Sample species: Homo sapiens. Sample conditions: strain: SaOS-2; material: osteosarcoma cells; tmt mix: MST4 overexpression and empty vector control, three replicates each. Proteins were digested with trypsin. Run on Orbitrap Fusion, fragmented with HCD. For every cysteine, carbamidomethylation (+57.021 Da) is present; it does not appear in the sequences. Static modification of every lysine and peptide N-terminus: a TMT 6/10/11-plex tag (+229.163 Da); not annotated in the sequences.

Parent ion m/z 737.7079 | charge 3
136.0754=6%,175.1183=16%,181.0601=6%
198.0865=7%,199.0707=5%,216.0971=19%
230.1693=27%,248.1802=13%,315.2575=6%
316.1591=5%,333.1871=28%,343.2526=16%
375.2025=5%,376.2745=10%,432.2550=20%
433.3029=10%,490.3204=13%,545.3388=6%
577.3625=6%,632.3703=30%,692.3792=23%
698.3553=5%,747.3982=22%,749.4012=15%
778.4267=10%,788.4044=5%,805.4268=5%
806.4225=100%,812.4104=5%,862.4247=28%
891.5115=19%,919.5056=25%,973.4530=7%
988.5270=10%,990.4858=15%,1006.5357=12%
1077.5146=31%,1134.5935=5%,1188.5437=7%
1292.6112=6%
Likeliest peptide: LFSDGGLSQSQDDSIVGTR
Confidence in the match: 0.99
Formula: C90[13C]4H152N25[15N]O35 | Calculated monoisotopic mass: 2210.1018 Da | Source protein: Rap guanine nucleotide exchange factor 6 (RAPGEF6, Q8TEU7) | Residues: 692-710 | Organism: Homo sapiens | Precursor neutral mass: 2210.102 Da | Residues whose order the peaks leave open: S3-D4, G17-T18
Fragment ions: y1 = 175.1183; int(SQ-H2O) = 198.0865; int(SQ) = 216.0971; whole tag = 230.1693; a1 = 315.2575; y3-NH3 = 316.1591; y3 = 333.1871; b1 = 343.2526; y4 = 432.2550; b2 = 490.3204; y5 = 545.3388; y6 = 632.3703; b4 = 692.3792; y7 = 747.3982; b5 = 749.4012; a6 = 778.4267; b6-H2O = 788.4044; b6 = 806.4225; y8 = 862.4247; a7 = 891.5115; b7 = 919.5056; y9-NH3 = 973.4530; b8-H2O = 988.5270; y9 = 990.4858; b8 = 1006.5357; y10 = 1077.5146; b9 = 1134.5935; y11-NH3 = 1188.5437; y12 = 1292.6112